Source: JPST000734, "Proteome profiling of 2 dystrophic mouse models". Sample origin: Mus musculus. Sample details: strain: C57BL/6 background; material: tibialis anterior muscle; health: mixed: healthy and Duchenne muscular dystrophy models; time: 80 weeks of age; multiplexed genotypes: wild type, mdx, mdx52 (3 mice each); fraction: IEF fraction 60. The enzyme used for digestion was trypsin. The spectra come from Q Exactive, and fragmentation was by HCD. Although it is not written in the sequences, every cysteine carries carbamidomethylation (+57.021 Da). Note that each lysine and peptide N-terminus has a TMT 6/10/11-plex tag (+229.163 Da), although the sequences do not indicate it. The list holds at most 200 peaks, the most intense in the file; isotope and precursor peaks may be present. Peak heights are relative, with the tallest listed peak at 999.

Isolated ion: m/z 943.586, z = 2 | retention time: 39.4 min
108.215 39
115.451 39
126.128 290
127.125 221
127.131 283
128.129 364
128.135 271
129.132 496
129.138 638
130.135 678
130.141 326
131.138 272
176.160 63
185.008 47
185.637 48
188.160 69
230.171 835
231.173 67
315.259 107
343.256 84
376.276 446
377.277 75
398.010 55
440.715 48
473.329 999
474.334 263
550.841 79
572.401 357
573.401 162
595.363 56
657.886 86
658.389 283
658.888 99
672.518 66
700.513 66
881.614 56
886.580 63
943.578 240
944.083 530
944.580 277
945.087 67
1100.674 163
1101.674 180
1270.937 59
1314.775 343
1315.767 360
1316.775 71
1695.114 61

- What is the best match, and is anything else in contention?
  IKGEVDVDVPK
Estimated probability: 99%

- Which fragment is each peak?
    126.128 reporter ion
  127.125 reporter ion
  127.131 reporter ion
  128.129 reporter ion
  128.135 reporter ion
  129.132 reporter ion
  129.138 reporter ion
  130.135 reporter ion
  130.141 reporter ion
  131.138 reporter ion
  230.171 intact tag
  231.173 intact tag isotope
  315.259 a1
  343.256 b1
  376.276 y1
  377.277 y1 isotope
  473.329 y2
  474.334 y2 isotope
  550.841 b6++
  572.401 y3
  573.401 y3 isotope
  657.886 b8++
  672.518 a2
  700.513 b2
  886.580 b4
  943.578 precursor++
  944.083 precursor++ isotope
  944.580 precursor++ 2nd isotope
  945.087 precursor++ 3rd isotope
  1100.674 b6
  1101.674 b6 isotope
  1314.775 b8
  1315.767 b8 isotope
  1316.775 b8 2nd isotope

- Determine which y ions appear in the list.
  y1, y2 and y3.